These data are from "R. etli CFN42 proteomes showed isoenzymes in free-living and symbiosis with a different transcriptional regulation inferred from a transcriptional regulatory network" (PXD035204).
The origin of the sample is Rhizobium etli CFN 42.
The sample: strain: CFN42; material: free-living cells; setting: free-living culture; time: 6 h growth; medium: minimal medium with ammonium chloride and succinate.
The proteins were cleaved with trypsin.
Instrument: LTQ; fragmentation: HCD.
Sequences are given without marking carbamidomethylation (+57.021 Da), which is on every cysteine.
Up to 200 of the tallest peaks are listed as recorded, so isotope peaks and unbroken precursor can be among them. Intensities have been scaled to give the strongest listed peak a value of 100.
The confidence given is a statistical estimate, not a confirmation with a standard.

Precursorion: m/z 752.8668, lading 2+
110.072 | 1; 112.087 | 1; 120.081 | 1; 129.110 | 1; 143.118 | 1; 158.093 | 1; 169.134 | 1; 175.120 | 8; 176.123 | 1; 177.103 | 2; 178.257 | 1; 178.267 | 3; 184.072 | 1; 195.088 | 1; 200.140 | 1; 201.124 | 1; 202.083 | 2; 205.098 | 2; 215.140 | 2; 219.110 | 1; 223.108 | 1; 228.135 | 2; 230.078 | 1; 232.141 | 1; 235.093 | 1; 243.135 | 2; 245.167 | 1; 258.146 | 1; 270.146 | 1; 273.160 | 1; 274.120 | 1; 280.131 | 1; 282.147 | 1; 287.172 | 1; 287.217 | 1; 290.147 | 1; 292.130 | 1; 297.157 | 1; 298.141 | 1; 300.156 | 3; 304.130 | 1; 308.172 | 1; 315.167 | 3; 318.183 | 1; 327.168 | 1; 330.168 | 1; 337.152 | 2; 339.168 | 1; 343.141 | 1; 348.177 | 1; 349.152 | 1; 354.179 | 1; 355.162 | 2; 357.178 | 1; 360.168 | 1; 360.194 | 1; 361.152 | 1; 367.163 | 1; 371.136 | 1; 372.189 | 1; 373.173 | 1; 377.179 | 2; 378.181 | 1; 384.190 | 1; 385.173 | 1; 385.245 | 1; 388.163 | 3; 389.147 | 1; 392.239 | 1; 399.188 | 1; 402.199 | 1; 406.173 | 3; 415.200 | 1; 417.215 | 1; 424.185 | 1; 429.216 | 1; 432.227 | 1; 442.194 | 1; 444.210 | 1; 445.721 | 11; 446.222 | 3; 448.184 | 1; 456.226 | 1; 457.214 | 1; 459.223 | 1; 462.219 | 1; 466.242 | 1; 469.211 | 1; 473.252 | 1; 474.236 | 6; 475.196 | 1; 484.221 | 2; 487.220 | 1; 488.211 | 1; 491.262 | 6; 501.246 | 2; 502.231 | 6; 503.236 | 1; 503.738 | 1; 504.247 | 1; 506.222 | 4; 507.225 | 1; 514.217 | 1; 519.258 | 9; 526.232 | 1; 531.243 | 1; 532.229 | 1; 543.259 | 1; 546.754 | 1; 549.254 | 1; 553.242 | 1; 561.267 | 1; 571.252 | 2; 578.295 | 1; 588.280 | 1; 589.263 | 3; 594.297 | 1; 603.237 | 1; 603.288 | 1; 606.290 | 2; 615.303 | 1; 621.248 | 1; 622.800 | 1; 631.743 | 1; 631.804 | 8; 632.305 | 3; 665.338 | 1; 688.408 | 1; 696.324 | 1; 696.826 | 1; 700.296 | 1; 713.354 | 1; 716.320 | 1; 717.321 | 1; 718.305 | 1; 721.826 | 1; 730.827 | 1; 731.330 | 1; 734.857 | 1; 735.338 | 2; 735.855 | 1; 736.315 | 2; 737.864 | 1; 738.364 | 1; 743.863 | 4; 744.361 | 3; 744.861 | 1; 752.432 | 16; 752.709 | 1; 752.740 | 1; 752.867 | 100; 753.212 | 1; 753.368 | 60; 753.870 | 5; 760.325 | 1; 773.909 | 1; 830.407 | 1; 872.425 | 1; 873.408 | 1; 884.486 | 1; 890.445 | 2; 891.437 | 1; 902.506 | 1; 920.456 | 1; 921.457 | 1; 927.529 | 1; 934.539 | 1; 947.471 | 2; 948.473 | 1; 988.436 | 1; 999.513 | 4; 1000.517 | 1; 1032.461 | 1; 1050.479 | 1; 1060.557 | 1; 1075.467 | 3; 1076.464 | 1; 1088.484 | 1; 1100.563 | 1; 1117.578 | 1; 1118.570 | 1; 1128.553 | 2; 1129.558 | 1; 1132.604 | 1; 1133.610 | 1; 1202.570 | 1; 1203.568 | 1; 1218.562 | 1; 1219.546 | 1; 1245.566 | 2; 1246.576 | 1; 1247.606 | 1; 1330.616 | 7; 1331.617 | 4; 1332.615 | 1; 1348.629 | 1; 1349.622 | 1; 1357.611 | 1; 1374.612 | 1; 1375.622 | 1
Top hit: IEGISDLRDESDR, secure
Formula: C60H101N19O26 | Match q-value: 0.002 | Species: Rhizobium etli
Fragment ions: precursor^2 at 752.867, precursor^2 isotope at 753.368, y7^2 at 445.721, y1 at 175.120, y11^2 at 631.804, b12 at 1330.616, precursor^2 2nd isotope at 753.870, precursor-H2O^2 at 743.863, y4 at 506.222, b9 at 999.513, b12 isotope at 1331.617, y11^2 isotope at 632.305, y9-NH3 at 1075.467, y7^2 isotope at 446.222, precursor-H2O^2 isotope at 744.361, b3 at 300.156, y3 at 377.179, y11-NH3 at 1245.566, b2 at 243.135, a2 at 215.140, b10 at 1128.553, b9 isotope at 1000.517, y11-NH3 isotope at 1246.576, y9-NH3 isotope at 1076.464, y12^2 at 696.324, y5 at 621.248, y8-NH3 at 988.436, y7-NH3 at 873.408, y12-NH3 at 1374.612, b10 isotope at 1129.558, y3 isotope at 378.181, b6 at 615.303, precursor-H2O^2 2nd isotope at 744.861, y12^2 isotope at 696.826, b8 at 884.486, y4 isotope at 507.225, internal IS at 201.124, y4-H2O at 488.211, b12 2nd isotope at 1332.615, y1 isotope at 176.123, y12-NH3 isotope at 1375.622, y6-NH3 at 760.325, y11-H2O^2 at 622.800, y9^2 at 546.754, y1-NH3 at 158.093, internal GIS at 258.146, imm. R-NH3 at 112.087, y7-H2O at 872.425, b3-H2O at 282.147, a10 at 1100.563, internal GISD at 373.173, y10^2 at 603.288, y2 at 290.147, y5-H2O at 603.237